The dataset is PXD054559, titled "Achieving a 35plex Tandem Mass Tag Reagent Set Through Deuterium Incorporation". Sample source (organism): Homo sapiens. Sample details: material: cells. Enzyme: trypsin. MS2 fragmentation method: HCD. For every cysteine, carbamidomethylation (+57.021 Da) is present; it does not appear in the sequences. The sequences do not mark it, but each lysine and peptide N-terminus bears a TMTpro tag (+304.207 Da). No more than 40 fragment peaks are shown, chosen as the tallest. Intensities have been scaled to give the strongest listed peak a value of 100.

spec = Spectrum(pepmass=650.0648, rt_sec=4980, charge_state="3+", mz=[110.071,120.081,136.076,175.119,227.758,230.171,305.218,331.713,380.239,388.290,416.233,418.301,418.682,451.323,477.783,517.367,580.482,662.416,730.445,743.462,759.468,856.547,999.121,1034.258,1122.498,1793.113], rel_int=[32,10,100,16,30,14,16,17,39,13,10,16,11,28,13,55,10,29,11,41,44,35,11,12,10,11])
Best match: LVPELYAVPPNK
P(correct): 0.99
Precursor mass error: +1.8 ppm; Intensity explained: 64%; Cleavages seen: 7 of 11; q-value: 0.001; Protein: Phosphorylase b kinase regulatory subunit alpha, liver isoform (PHKA2, P46019); Protein positions: 368-379
Annotation: 136.076: Imm-Y | 517.367: b2 | 759.468: y4 | 743.462: b4 | 380.239: y4 2+ | 856.547: b5 | 662.416: y3 | 451.323: y1 | 331.713: y3 2+ | 418.301: b1